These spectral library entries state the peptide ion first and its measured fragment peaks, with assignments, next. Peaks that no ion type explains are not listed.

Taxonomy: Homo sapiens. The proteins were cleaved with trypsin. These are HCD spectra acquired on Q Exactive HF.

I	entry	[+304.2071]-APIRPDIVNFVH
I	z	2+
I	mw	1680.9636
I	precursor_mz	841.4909
m/z (Th) | RelativeIntensity | Annotation
110.072 | 32 | imm H
120.081 | 6 | imm F
156.077 | 100 | y1
237.135 | 3 | y2-H2O
255.145 | 13 | y2
305.215 | 5 | whole tag
348.257 | 4 | a1
361.188 | 2 | internal VNF
376.252 | 16 | b1
402.214 | 3 | y3
477.789 | 8 | b6^2+
516.258 | 3 | y4
534.330 | 2 | b7^2+
583.866 | 2 | b8^2+
586.390 | 2 | b3
640.887 | 20 | b9^2+
714.421 | 24 | b10^2+
725.463 | 4 | b4-NH3
728.409 | 2 | y6
742.489 | 2 | b4
763.955 | 11 | b11^2+
832.980 | 4 | prec-NH3^2+
937.547 | 2 | b6-NH3
954.571 | 14 | b6
1067.659 | 3 | b7
1138.726 | 2 | a8
1166.725 | 3 | b8
1263.749 | 2 | b9-NH3
1280.766 | 7 | b9
1306.732 | 5 | y11
1399.840 | 12 | a10
1427.837 | 11 | b10
1498.909 | 23 | a11
1526.895 | 15 | b11
$$$$
Estimated probability: 99%

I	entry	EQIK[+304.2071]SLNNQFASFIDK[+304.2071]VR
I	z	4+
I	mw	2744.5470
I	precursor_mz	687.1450
m/z (Th) | RelativeIntensity | Annotation
101.071 | 20 | imm Q
102.056 | 22 | a1
120.081 | 14 | imm F
173.129 | 17 | internal SL-CO
175.119 | 29 | y1
201.124 | 10 | internal SL
229.094 | 15 | internal NN
240.098 | 100 | b2-H2O
241.082 | 17 | b2-NH3
243.109 | 13 | internal NQ
258.109 | 79 | b2
305.215 | 69 | whole tag
353.182 | 33 | b3-H2O
353.749 | 26 | y3^2+
357.152 | 16 | internal NNQ
371.193 | 9 | b3
411.263 | 9 | y4^2+
436.759 | 11 | b5-H2O^2+
502.332 | 48 | internal K[+304.2071]S-H2O
520.342 | 21 | internal K[+304.2071]S
546.394 | 21 | internal IK[+304.2071]
548.336 | 16 | internal DK[+304.2071]
584.856 | 26 | y7^2+
615.416 | 28 | internal IK[+304.2071]S-H2O
620.374 | 59 | y8^2+
633.428 | 18 | internal IK[+304.2071]S
693.908 | 71 | y9^2+
706.491 | 26 | y3
749.427 | 20 | y10-NH3^2+
757.938 | 22 | y10^2+
758.438 | 23 | y10^2+ 13C
785.488 | 21 | b4-H2O
792.462 | 19 | y15^3+
803.497 | 9 | b4
814.959 | 35 | y11^2+
821.522 | 13 | y4
863.467 | 30 | y12-NH3^2+
871.982 | 68 | y12^2+
928.520 | 13 | y13^2+
934.604 | 14 | y5
972.040 | 18 | y14^2+
1081.679 | 11 | y6
1168.704 | 22 | y7
1239.740 | 24 | y8
1386.815 | 17 | y9
$$$$
Estimated probability: 99%